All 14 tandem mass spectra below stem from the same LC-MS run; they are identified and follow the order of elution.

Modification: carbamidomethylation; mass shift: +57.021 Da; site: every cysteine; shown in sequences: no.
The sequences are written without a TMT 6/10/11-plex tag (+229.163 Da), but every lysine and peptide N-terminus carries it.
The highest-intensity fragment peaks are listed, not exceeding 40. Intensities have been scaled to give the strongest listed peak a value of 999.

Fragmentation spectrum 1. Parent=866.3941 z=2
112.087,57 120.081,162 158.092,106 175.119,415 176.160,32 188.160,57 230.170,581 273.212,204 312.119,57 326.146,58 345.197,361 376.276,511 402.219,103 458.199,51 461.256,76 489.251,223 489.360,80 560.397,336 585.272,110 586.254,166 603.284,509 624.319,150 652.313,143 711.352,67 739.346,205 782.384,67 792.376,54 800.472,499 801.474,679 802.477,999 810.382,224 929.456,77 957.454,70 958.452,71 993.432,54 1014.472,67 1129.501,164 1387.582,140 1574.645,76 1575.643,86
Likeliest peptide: DGSYSAFGDQNGER
Probability: 99%
Error: +2.2 ppm | Matched intensity: 55% | Bond coverage: 10 of 13 | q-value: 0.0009 | Precursor neutral mass: 1730.774 Da
Fragment matches: imm(R-NH3) (112.087), imm(F) (120.081), y1-NH3 (158.092), y1 (175.119), tag ion (230.170), b1 (345.197), b2 (402.219), y4-NH3 (458.199), a3 (461.256), b3 (489.251), y5-H2O (585.272), y5-NH3 (586.254), y5 (603.284), a4 (624.319), b4 (652.313), a5 (711.352), b5 (739.346), a6 (782.384), b6-H2O (792.376), b6 (810.382), a7 (929.456), b7 (957.454), b7 isotope (958.452), y9 (993.432), b8 (1014.472), b9 (1129.501), y13 (1387.582)

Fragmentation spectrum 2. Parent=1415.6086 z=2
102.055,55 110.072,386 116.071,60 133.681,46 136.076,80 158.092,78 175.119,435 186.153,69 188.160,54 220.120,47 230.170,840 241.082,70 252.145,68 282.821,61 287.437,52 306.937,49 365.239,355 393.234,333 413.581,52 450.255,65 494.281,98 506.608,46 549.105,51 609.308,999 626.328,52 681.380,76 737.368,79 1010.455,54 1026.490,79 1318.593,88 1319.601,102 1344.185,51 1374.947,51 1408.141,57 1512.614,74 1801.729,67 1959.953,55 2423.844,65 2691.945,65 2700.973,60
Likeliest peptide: YTDQSGEEEEDYESEEQLQHR
Probability: 90%
Error: -0.9 ppm | Matched intensity: 76% | Bond coverage: 9 of 20 | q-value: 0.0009 | Precursor neutral mass: 2829.203 Da
Fragment matches: imm(E) (102.055), imm(H) (110.072), imm(Y) (136.076), y1-NH3 (158.092), y1 (175.119), tag ion (230.170), a1 (365.239), b1 (393.234), b2 (494.281), b3 (609.308), y5 (681.380), b4 (737.368), b7 (1010.455), y8 (1026.490), y10 (1318.593), y10 isotope (1319.601), b11 (1512.614)

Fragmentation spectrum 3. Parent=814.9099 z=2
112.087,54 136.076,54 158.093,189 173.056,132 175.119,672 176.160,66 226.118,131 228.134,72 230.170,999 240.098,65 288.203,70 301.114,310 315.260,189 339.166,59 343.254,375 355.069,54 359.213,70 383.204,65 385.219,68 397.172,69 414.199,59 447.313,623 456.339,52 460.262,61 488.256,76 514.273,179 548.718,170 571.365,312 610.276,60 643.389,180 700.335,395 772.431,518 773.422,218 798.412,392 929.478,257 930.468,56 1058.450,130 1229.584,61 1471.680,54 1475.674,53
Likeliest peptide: LLDNEDGENPQR
Probability: 99%
Error: +2.9 ppm | Matched intensity: 55% | Bond coverage: 7 of 11 | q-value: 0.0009 | Precursor neutral mass: 1627.805 Da
Fragment matches: imm(R-NH3) (112.087), y1-NH3 (158.093), y1 (175.119), tag ion (230.170), internal GEN (301.114), a1 (315.260), b1 (343.254), y3-NH3 (383.204), b2 (456.339), y4 (514.273), b3 (571.365), y6 (700.335), b6 (929.478), y9 (1058.450), b9 (1229.584)

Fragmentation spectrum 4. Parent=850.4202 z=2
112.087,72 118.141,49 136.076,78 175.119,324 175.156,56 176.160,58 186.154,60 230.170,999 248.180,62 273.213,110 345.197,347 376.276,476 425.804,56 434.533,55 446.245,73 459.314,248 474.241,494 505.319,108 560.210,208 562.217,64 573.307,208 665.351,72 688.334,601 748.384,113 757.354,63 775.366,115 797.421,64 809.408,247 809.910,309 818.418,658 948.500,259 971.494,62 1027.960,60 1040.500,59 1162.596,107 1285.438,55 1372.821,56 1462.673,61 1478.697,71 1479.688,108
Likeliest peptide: DEVDSLM[+15.9949]CEK
Probability: 99%
Error: +2.8 ppm | Matched intensity: 65% | Bond coverage: 8 of 9 | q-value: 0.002 | Precursor neutral mass: 1698.826 Da
Fragment matches: tag ion (230.170), b1 (345.197), y1 (376.276), a2 (446.245), b2 (474.241), y2 (505.319), b3 (573.307), y3 (665.351), b4 (688.334), y4-CH4SO (748.384), b5-H2O (757.354), b5 (775.366), parent-CH4SO++ (818.418), y6-CH4SO (948.500), b7-CH4SO (971.494), y8-CH4SO (1162.596)

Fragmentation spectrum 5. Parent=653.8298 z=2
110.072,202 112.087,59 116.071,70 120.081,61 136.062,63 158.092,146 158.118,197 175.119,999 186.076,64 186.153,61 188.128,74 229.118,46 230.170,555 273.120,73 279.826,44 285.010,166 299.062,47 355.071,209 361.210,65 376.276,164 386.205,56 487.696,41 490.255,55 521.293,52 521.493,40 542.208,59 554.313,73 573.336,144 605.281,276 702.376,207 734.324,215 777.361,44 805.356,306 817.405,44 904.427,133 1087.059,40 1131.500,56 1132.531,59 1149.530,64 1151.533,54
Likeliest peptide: MEDEAVLDR
Probability: 99%
Error: +1.0 ppm | Matched intensity: 65% | Bond coverage: 7 of 8 | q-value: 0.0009 | Precursor neutral mass: 1305.645 Da
Fragment matches: imm(R-NH3) (112.087), y1-NH3 (158.092), y1 (175.119), internal LD (229.118), tag ion (230.170), y2-NH3 (273.120), b1 (361.210), y3-NH3 (386.205), b2 (490.255), y5 (573.336), b3 (605.281), y6 (702.376), b4 (734.324), a5 (777.361), b5 (805.356), y7 (817.405), b6 (904.427), b8 (1132.531)

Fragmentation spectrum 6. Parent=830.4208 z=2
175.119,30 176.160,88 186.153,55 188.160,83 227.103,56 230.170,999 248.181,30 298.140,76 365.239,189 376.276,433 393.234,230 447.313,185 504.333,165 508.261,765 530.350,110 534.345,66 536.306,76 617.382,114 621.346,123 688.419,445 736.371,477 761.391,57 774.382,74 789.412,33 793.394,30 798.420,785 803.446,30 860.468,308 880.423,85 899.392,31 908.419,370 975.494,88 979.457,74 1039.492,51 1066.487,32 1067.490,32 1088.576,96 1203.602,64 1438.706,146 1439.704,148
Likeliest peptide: YDLDGDASM[+15.9949]AK
Probability: 99%
Error: +2.6 ppm | Matched intensity: 83% | Bond coverage: 10 of 10 | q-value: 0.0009 | Precursor neutral mass: 1658.827 Da
Fragment matches: tag ion (230.170), a1 (365.239), y1 (376.276), b1 (393.234), y2 (447.313), b2 (508.261), y3-CH4SO (530.350), y4-CH4SO (617.382), b3 (621.346), y5-CH4SO (688.419), b4 (736.371), b5 (793.394), parent-CH4SO++ (798.420), y6-CH4SO (803.446), y7-CH4SO (860.468), a6 (880.423), b6 (908.419), y8-CH4SO (975.494), b7 (979.457), y8 (1039.492), b8 (1066.487), b8 isotope (1067.490), y9-CH4SO (1088.576), y10-CH4SO (1203.602)

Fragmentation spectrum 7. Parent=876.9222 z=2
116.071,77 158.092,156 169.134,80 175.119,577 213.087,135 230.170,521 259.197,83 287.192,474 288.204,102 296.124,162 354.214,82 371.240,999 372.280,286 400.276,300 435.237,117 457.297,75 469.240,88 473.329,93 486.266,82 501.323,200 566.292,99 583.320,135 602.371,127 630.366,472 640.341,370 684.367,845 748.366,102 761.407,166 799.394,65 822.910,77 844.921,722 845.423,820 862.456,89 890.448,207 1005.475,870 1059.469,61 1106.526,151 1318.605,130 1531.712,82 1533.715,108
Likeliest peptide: GLTEMEDTPDM[+15.9949]LR
Probability: 99%
Error: +1.5 ppm | Matched intensity: 87% | Bond coverage: 11 of 12 | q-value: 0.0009 | Precursor neutral mass: 1751.830 Da
Fragment matches: y1-NH3 (158.092), y1 (175.119), internal PD (213.087), tag ion (230.170), a1 (259.197), b1 (287.192), y2 (288.204), y3-CH4SO (371.240), a2 (372.280), b2 (400.276), y3 (435.237), a3 (473.329), y4-CH4SO (486.266), b3 (501.323), y5-CH4SO (583.320), a4 (602.371), b4 (630.366), y6-CH4SO (684.367), y6 (748.366), b5 (761.407), y7-CH4SO (799.394), parent-CH4SO++ (844.921), parent-CH4SO++ isotope (845.423), a6 (862.456), b6 (890.448), b7 (1005.475), b8 (1106.526), b10 (1318.605)

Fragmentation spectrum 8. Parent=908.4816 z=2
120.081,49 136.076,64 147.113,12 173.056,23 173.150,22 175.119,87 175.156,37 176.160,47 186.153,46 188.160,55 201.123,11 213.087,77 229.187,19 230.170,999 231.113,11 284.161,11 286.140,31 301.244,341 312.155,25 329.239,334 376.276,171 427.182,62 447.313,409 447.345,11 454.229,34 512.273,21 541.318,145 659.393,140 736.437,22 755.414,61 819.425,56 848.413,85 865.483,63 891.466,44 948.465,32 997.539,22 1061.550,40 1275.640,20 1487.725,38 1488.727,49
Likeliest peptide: VPDVDLECPDAK
Probability: 99%
Error: -0.2 ppm | Matched intensity: 79% | Bond coverage: 8 of 11 | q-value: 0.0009 | Precursor neutral mass: 1814.949 Da
Fragment matches: internal PD (213.087), tag ion (230.170), a1 (301.244), internal PDV (312.155), b1 (329.239), y1 (376.276), internal PDVD (427.182), y2 (447.313), b3 (541.318), y4 (659.393), b5 (755.414), y5 (819.425), y6 (948.465), b7 (997.539), y7 (1061.550), y9 (1275.640), y11 (1487.725), y11 isotope (1488.727)

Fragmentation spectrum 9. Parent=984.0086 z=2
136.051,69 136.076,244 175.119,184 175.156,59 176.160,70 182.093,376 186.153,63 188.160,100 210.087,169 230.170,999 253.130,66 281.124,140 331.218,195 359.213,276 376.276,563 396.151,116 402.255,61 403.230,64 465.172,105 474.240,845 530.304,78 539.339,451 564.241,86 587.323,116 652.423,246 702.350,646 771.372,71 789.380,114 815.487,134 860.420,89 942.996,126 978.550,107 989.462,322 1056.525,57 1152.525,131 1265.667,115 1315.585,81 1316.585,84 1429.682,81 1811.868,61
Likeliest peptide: EDLDSAEYYLYK
Probability: 99%
Error: +2.5 ppm | Matched intensity: 73% | Bond coverage: 11 of 11 | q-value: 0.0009 | Precursor neutral mass: 1966.003 Da
Fragment matches: imm(Y) (136.076), tag ion (230.170), a1 (331.218), b1 (359.213), y1 (376.276), b2 (474.240), y2 (539.339), b3 (587.323), y3 (652.423), b4 (702.350), b5-H2O (771.372), b5 (789.380), y4 (815.487), b6 (860.420), y5 (978.550), b7 (989.462), b8 (1152.525), y8 (1265.667), b9 (1315.585), b9 isotope (1316.585)

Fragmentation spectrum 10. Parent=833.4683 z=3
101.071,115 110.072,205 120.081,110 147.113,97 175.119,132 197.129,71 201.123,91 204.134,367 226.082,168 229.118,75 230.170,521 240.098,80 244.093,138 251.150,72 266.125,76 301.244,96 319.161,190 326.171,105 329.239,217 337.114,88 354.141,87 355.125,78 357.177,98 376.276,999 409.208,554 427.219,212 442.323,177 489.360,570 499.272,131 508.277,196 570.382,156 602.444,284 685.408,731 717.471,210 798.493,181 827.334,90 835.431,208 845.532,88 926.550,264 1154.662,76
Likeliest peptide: VLQDLQLDQENQQDLLK
Probability: 99%
Error: +1.5 ppm | Matched intensity: 61% | Bond coverage: 12 of 16 | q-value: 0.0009 | Precursor neutral mass: 2497.383 Da
Fragment matches: imm(Q) (101.071), internal DL-CO (201.123), internal DL (229.118), tag ion (230.170), internal QD (244.093), a1 (301.244), b1 (329.239), internal LQD (357.177), y1 (376.276), b2 (442.323), y2 (489.360), b3 (570.382), y3 (602.444), b4 (685.408), y4 (717.471), b5 (798.493), y5 (845.532), b6 (926.550), b8 (1154.662)

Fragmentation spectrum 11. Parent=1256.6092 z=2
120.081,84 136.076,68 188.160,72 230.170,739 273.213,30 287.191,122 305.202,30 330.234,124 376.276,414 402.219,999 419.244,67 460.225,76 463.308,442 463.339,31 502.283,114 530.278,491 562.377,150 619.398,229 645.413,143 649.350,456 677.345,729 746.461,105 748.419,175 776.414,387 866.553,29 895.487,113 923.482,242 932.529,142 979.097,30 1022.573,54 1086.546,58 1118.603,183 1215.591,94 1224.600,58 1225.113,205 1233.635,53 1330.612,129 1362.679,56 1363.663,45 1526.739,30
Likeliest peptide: GDQFVFYEDWGETM[+15.9949]VSK
Probability: 98%
Error: +0.2 ppm | Matched intensity: 86% | Bond coverage: 12 of 16 | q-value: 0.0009 | Precursor neutral mass: 2511.204 Da
Fragment matches: imm(F) (120.081), imm(Y) (136.076), tag ion (230.170), b1 (287.191), y1 (376.276), b2 (402.219), y2 (463.308), a3 (502.283), b3 (530.278), y3 (562.377), y4-CH4SO (645.413), a4 (649.350), b4 (677.345), y5-CH4SO (746.461), a5 (748.419), b5 (776.414), a6 (895.487), b6 (923.482), y7-CH4SO (932.529), b7 (1086.546), y8-CH4SO (1118.603), b8 (1215.591), y9-CH4SO (1233.635), b9 (1330.612), y10-CH4SO (1362.679)

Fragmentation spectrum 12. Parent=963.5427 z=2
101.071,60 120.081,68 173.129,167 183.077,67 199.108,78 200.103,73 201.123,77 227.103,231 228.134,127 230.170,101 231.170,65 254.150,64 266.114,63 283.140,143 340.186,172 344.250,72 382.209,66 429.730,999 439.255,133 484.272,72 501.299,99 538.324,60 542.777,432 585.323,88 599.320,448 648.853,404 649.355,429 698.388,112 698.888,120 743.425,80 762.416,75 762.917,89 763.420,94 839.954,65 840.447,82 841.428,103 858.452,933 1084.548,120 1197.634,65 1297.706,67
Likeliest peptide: RDIEDPEIVVQATVL
Probability: 99%
Error: +1.9 ppm | Matched intensity: 75% | Bond coverage: 9 of 14 | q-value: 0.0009 | Precursor neutral mass: 1925.071 Da
Fragment matches: imm(Q) (101.071), internal TV-CO (173.129), internal PE-CO (199.108), internal QA (200.103), internal TV (201.123), internal PE (227.103), internal VQ (228.134), tag ion (230.170), y2 (231.170), internal PEI (340.186), internal PEIV (439.255), b2-NH3 (484.272), b2 (501.299), internal PEIVV (538.324), b7++ (542.777), b8++ (599.320), b9++ (648.853), b9++ isotope (649.355), b10++ (698.388), b10++ isotope (698.888), b4 (743.425), b11++ (762.416), b11++ isotope (762.917), b11++ 2nd isotope (763.420), b13-NH3++ (839.954), b5-H2O (840.447), b5-NH3 (841.428), b5 (858.452), b7 (1084.548), b8 (1197.634)

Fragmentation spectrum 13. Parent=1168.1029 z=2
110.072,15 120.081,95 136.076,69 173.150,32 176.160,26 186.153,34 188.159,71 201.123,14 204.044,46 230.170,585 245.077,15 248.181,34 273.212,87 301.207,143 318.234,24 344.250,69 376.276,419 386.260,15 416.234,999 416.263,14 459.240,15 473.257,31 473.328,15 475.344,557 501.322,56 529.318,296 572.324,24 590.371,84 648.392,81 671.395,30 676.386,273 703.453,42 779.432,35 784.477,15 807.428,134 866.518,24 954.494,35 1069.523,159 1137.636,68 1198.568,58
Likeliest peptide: ADIFMFDEPSSYLDVK
Probability: 99%
Error: +2.3 ppm | Matched intensity: 89% | Bond coverage: 13 of 15 | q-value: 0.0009 | Precursor neutral mass: 2334.191 Da
Fragment matches: imm(F) (120.081), imm(Y) (136.076), tag ion (230.170), internal DE (245.077), a1 (273.212), b1 (301.207), y1 (376.276), b2 (416.234), y2 (475.344), a3 (501.322), b3 (529.318), y3 (590.371), a4 (648.392), b4 (676.386), y4 (703.453), a5 (779.432), b5 (807.428), y5 (866.518), b6 (954.494), b7 (1069.523), y8 (1137.636), b8 (1198.568)

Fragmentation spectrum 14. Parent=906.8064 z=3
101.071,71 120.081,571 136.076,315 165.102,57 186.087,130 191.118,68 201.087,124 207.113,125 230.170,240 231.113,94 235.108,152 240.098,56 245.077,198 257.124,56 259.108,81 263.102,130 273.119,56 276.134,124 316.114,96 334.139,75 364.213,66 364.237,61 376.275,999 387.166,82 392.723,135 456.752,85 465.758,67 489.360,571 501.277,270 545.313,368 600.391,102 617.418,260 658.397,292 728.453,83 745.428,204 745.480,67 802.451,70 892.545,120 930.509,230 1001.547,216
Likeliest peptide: SLDLSGQAFDEAYAEFQQLK
Probability: 99%
Error: +0.7 ppm | Matched intensity: 84% | Bond coverage: 11 of 19 | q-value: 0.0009 | Precursor neutral mass: 2717.397 Da
Fragment matches: imm(Q) (101.071), imm(F) (120.081), imm(Y) (136.076), internal GQ (186.087), internal EA (201.087), internal AY-CO (207.113), tag ion (230.170), internal AY (235.108), internal DE (245.077), internal QQ (257.124), internal FD (263.102), internal SGQ (273.119), internal FQ (276.134), internal DEA (316.114), internal AFD (334.139), y1 (376.275), y2 (489.360), b3 (545.313), y3-NH3 (600.391), y3 (617.418), b4 (658.397), y4-NH3 (728.453), b5 (745.428), y4 (745.480), b6 (802.451), y5 (892.545), b7 (930.509), b8 (1001.547)

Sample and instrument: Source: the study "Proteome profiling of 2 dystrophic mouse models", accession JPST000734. The specimen is from Mus musculus. Experimental condition: strain: C57BL/6 background; material: tibialis anterior muscle; health: mixed: healthy and Duchenne muscular dystrophy models; multiplexed genotypes: wild type, mdx, mdx52 (3 mice each); fraction: IEF fraction 08. Protease: trypsin. Setup: Q Exactive, HCD.